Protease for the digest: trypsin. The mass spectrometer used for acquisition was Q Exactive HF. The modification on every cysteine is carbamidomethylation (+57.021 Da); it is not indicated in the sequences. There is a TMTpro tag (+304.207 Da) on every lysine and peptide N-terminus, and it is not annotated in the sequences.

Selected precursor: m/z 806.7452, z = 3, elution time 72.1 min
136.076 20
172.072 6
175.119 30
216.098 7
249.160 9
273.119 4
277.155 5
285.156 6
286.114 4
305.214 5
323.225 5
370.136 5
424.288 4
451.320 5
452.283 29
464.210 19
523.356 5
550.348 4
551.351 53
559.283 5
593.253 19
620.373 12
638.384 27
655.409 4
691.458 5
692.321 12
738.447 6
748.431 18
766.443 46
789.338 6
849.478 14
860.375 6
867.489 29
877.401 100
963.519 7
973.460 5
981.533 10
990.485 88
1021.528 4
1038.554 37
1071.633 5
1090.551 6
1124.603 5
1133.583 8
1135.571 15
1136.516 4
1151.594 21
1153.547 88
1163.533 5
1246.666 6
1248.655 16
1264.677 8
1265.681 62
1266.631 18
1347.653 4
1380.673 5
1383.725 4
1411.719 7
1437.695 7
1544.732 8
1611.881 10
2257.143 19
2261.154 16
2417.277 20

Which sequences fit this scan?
{"FVSQTNGNLYIANVESSDR": "almost certain"}

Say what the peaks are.
y8 = 877.401; y10 = 1153.547; y9 = 990.485; b9 = 1265.681; b2 = 551.351; b4 = 766.443; b7 = 1038.554; y1 = 175.119; b1 = 452.283; b5 = 867.489; b3 = 638.384; imm. Y = 136.076; y5 = 593.253; y4 = 464.210; b4-H2O = 748.431; y11 = 1266.631; b9-NH3 = 1248.655; b8-NH3 = 1135.571; b5-H2O = 849.478; b3-H2O = 620.373; y6 = 692.321; b6 = 981.533; int(LY-CO) = 249.160; int(SQ) = 216.098; y13 = 1437.695; b10-NH3 = 1411.719; b6-H2O = 963.519; y7-NH3 = 789.338; y8-NH3 = 860.375; int(NG) = 172.072; a4 = 738.447; int(GNL) = 285.156; int(LY) = 277.155; y12 = 1380.673; y9-NH3 = 973.460; tag ion = 305.214; a2 = 523.356; y2-NH3 = 273.119; y10-NH3 = 1136.516; int(NGN) = 286.114; b7-NH3 = 1021.528; a1 = 424.288

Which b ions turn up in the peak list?
b1, b2, b3, b4, b5, b6, b7 and b9.